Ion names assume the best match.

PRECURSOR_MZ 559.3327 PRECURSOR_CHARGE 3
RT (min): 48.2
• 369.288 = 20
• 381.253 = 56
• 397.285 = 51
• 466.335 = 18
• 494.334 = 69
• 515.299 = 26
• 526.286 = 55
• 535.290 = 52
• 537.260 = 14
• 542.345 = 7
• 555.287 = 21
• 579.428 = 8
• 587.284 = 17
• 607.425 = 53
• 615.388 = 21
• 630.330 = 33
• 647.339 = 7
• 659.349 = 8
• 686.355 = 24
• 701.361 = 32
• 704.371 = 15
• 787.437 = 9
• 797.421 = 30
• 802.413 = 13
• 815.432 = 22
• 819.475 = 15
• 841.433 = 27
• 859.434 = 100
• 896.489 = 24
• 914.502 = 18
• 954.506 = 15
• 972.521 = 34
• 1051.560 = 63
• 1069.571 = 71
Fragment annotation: y4 at 515.299, y5 +D at 630.330, y6 +A at 701.361, y7 +T at 802.413, y8 +G at 859.434, y9 +L at 972.521, y10 +P at 1069.571, y10++ at 535.290, b4 at 397.285, b5 +P at 494.334, b6 +I at 607.425, y8-H2O at 841.433, y9-H2O at 954.506, y10-H2O at 1051.560, y10-H2O++ at 526.286, a4 at 369.288, a6 at 579.428, internal IPLG at 381.253
Best match: VALLPIPLGTADFLVH (99%)
PTMs: none; Monoisotopic mass: 1674.9709 Da; Backbone bonds with an ion: 9 of 15; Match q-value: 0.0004; Measured neutral mass: 1674.976 Da; Stretches of unproven order: V1-L4, F13-H16

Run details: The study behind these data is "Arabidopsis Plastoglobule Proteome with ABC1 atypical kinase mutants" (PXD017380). This sample is of Arabidopsis thaliana origin. Conditions of this sample: strain: Col-0; time: 2.5 weeks growth; medium: soil, 16 hour photoperiod. Digestion enzyme: trypsin. Acquisition was done on Q Exactive.